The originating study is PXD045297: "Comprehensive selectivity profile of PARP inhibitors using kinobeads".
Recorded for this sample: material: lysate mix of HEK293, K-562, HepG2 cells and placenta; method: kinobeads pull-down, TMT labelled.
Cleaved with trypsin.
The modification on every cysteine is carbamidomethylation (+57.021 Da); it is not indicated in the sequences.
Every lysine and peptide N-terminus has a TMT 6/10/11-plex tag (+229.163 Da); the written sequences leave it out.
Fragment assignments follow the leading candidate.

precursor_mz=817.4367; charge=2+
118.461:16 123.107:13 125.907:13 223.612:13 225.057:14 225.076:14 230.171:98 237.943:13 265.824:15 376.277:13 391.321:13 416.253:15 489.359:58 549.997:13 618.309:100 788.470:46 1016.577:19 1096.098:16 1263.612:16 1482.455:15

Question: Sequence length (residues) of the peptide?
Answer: 10 residues.

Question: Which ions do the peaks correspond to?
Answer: 230.171 -> cleaved tag; 376.277 -> y1; 416.253 -> b1; 489.359 -> y2; 618.309 -> b3; 788.470 -> y5; 1016.577 -> y7

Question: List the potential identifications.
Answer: WSDPMPSDLK (very strong, 99%)